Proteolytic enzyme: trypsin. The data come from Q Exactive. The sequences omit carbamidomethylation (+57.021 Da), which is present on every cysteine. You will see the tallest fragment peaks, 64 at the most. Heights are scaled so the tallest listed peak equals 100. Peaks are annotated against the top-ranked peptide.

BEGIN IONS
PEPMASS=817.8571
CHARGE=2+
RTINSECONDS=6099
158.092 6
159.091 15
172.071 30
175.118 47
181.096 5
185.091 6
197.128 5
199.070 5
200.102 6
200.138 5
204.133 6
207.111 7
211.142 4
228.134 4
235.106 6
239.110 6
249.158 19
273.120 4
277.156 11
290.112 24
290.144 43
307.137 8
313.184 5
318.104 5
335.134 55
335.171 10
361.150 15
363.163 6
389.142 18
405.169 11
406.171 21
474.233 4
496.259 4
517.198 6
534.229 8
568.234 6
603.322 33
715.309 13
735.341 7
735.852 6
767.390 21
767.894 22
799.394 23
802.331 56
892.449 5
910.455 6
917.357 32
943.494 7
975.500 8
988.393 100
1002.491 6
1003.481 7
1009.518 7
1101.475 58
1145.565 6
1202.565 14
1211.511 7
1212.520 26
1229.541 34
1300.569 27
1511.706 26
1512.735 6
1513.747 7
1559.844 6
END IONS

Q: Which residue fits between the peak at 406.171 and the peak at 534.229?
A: The difference is 128.058, which corresponds to glutamine (Q), residue mass 128.059.

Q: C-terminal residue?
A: Arginine (R).

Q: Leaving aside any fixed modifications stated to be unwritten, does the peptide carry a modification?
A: No modifications to list.

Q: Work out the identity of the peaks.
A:
* 175.118 = y1 +R
* 290.144 = y2 +D
* 405.169 = y3 +D
* 568.234 = y4 +Y
* 715.309 = y5 +F
* 802.331 = y6 +S
* 917.357 = y7 +D
* 988.393 = y8 +A
* 1101.475 = y9 +I
* 1229.541 = y10 +Q
* 1300.569 = y11 +A
* 172.071 = b2 +GN
* 335.134 = b3 +Y
* 406.171 = b4 +A
* 534.229 = b5 +Q
* 158.092 = y1-NH3
* 273.120 = y2-NH3
* 318.104 = b3-NH3
* 389.142 = b4-NH3
* 517.198 = b5-NH3
* 1212.520 = b11-H2O
* 307.137 = a3
* 200.102 = internal AQ
* 207.111 = internal YA-CO
* 235.106 = internal YA
* 313.184 = internal AQI
* 363.163 = internal YAQ

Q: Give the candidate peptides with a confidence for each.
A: GNYAQIADSFYDDR - very strong

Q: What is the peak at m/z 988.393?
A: What appears at m/z 988.393 is y8, namely the last 8 residues (ADSFYDDR), charge 1+.